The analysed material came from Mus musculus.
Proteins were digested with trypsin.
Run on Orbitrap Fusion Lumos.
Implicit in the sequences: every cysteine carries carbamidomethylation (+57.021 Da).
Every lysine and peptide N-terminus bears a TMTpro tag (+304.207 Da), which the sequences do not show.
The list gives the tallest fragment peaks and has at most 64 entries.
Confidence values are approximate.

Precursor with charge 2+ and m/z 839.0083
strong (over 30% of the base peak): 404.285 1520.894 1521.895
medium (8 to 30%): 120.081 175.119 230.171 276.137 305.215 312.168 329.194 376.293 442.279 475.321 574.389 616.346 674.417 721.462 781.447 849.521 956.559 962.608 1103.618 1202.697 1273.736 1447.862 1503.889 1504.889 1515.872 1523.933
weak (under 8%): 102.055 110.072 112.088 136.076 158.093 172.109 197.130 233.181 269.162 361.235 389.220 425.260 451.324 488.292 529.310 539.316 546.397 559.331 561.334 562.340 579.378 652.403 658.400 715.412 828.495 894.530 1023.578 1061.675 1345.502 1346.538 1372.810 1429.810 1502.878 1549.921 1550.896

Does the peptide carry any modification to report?
No, nothing to report.

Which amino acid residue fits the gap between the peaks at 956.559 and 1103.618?
Gap of 147.059 observed, consistent with residue mass 147.068 for phenylalanine (F).

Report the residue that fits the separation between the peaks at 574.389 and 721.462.
gap=147.073; residue=phenylalanine (F); residue mass=147.068

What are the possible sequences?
{"VAVFQLVSSLPGR": "near certain, 99%"}

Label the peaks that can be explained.
* 112.088 = immonium R-NH3
* 120.081 = immonium F
* 158.093 = y1-NH3
* 175.119 = y1
* 276.137 = internal FQ
* 305.215 = whole tag
* 312.168 = y3-NH3
* 329.194 = y3
* 376.293 = a1
* 389.220 = internal FQL
* 404.285 = b1
* 442.279 = y4
* 475.321 = b2
* 488.292 = internal VFQL
* 529.310 = y5
* 546.397 = a3
* 574.389 = b3
* 616.346 = y6
* 715.412 = y7
* 721.462 = b4
* 828.495 = y8
* 849.521 = b5
* 956.559 = y9
* 962.608 = b6
* 1061.675 = b7
* 1103.618 = y10
* 1202.697 = y11
* 1273.736 = y12
* 1502.878 = b12
Likely also present: AYLELEITLSQEQIQK (3+, m/z 838.82): y1 451.324, b2 539.316, y2 579.378, b3 652.403, b4 781.447, b5 894.530, b6 1023.578